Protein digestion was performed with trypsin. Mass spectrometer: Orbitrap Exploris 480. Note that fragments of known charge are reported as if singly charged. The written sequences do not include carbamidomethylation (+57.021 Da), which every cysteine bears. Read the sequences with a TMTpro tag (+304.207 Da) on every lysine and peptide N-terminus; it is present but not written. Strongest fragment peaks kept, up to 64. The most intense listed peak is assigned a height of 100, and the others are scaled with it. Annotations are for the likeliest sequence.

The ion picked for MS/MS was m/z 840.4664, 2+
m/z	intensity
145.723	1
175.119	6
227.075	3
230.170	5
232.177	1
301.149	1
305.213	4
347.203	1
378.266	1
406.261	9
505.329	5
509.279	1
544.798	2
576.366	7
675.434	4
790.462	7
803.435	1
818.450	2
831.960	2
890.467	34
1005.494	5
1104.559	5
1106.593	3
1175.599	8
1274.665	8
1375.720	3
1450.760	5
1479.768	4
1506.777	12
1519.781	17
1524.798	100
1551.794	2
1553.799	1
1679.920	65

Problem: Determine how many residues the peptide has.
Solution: It has 14 residues.

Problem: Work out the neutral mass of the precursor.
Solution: With 1.00728 as the proton mass, (m/z − 1.00728) × 2 = 1678.918 Da.

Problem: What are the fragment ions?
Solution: y1 175.119; y3 347.203; y8 803.435; y9 890.467; y10 1005.494; y11 1104.559; y12 1175.599; y13 1274.665; b1 406.261; b2 505.329; b3 576.366; b4 675.434; b5 790.462; b9 1106.593; a1 378.266; parent 1679.920; internal QAT 301.149; cleaved tag 305.213

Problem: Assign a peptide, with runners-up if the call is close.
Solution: TVAVDSGTAVQATR [almost certain, 99%]

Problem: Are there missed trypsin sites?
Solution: Missed cleavages: none.

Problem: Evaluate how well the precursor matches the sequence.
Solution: The m/z should be 840.4660 in theory, so the error is +0.5 ppm.